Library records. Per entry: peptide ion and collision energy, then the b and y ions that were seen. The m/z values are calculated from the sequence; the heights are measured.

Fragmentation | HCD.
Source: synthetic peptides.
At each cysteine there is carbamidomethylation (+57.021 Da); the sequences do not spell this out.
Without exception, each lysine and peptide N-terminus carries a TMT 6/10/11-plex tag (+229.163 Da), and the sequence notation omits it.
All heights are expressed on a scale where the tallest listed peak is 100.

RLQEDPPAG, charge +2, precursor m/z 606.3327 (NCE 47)
<peaks>
{147.0764, 4.00} y2+
{244.1292, 97.02} y3+
{341.1819, 52.00} y4+
{378.7319, 30.00} b4++
{386.2713, 21.00} b1+
{436.2454, 100.00} b5++
{484.7718, 21.00} b6++
{499.3554, 32.01} b2+
{627.4139, 13.00} b3+
{756.4565, 29.00} b4+
{871.4835, 32.01} b5+
</peaks>

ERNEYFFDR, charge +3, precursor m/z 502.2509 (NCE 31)
<peaks>
{175.1190, 60.01} y1+
{258.1606, 9.00} b2++
{290.1459, 4.00} y2+
{292.6450, 2.00} y4++
{315.1821, 6.00} b3++
{359.2128, 3.00} b1+
{374.1767, 1.00} y5++
{379.7034, 25.00} b4++
{437.2143, 16.00} y3+
{461.2350, 9.00} b5++
{515.3139, 2.00} b2+
{534.7692, 18.99} b6++
{573.7700, 5.00} y8++
{584.2827, 29.00} y4+
{608.3034, 14.00} b7++
{665.8169, 100.00} b8++
{747.3461, 18.99} y5+
{876.3887, 5.00} y6+
{921.4628, 2.00} b5+
{990.4316, 4.00} y7+
{1068.5311, 2.00} b6+
</peaks>

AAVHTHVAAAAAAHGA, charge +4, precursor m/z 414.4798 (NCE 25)
<peaks>
{249.1270, 2.00} y6++
{282.8310, 9.00} b6+++
{284.6455, 5.00} y7++
{301.2073, 2.00} b1+
{304.6895, 3.00} b4++
{315.8538, 11.00} b7+++
{320.1641, 2.00} y8++
{339.5328, 32.01} b8+++
{355.1725, 17.00} y4+
{355.2133, 3.00} b5++
{363.2119, 9.00} b9+++
{372.2444, 7.00} b2+
{423.7428, 100.00} b6++
{426.2096, 10.00} y5+
{471.3128, 8.00} b3+
{473.2770, 38.99} b7++
{497.2467, 25.00} y6+
{508.7956, 36.01} b8++
{522.6215, 4.00} b15+++
{544.3141, 35.01} b9++
{568.2838, 25.00} y7+
{579.8327, 13.00} b10++
{608.3718, 5.00} b4+
{615.3513, 8.00} b11++
{639.3209, 27.00} y8+
{650.8698, 7.00} b12++
{709.4194, 10.00} b5+
{710.3580, 6.00} y9+
</peaks>

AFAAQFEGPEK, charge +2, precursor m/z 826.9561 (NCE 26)
<peaks>
{301.2073, 41.99} b1+
{376.2757, 41.99} y1+
{448.2757, 40.99} b2+
{505.3183, 2.00} y2+
{519.3129, 48.00} b3+
{590.3500, 45.00} b4+
{602.3711, 29.00} y3+
{659.3926, 100.00} y4+
{676.8560, 2.00} y10++
{718.4086, 50.98} b5+
{788.4351, 43.99} y5+
{865.4769, 33.01} b6+
{935.5035, 48.00} y6+
{994.5195, 66.02} b7+
{1051.5410, 23.00} b8+
{1063.5621, 27.00} y7+
{1134.5992, 38.99} y8+
{1205.6364, 30.00} y9+
{1277.6364, 18.99} b10+
{1352.7048, 25.00} y10+
</peaks>

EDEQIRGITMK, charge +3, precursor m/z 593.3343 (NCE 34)
<peaks>
{304.6856, 5.00} y3++
{359.2128, 13.00} b1+
{376.2757, 41.99} y1+
{467.7889, 6.00} y6++
{474.2397, 72.02} b2+
{500.7667, 43.99} b6++
{507.3162, 26.00} y2+
{524.3309, 8.00} y7++
{529.2774, 9.00} b7++
{585.8195, 5.00} b8++
{588.3602, 50.00} y8++
{603.2823, 31.01} b3+
{608.3639, 54.00} y3+
{636.3433, 5.00} b9++
{652.8815, 100.00} y9++
{701.8635, 8.00} b10++
{710.3950, 18.99} y10++
{721.4479, 7.00} y4+
{731.3409, 30.00} b4+
{778.4694, 32.01} y5+
{844.4250, 8.00} b5+
</peaks>

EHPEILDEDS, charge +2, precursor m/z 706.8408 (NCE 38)
<peaks>
{106.0499, 7.90} y1+
{221.0768, 10.53} y2+
{359.2128, 36.86} b1+
{418.2292, 68.44} b5++
{474.7712, 5.27} b6++
{496.2717, 100.00} b2+
{532.2847, 21.06} b7++
{722.3671, 26.32} b4+
{835.4511, 10.53} b5+
{948.5352, 2.63} b6+
{1063.5621, 2.63} b7+
</peaks>

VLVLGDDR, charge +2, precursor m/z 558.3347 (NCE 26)
<peaks>
{175.1190, 28.00} y1+
{290.1459, 100.00} y2+
{329.2386, 10.00} b1+
{442.3227, 6.00} b2+
{462.1943, 2.00} y4+
{541.3911, 11.00} b3+
{575.2784, 3.00} y5+
{654.4752, 7.00} b4+
{674.3468, 3.00} y6+
{711.4966, 2.00} b5+
{787.4308, 8.00} y7+
{826.5236, 58.98} b6+
{941.5505, 14.00} b7+
</peaks>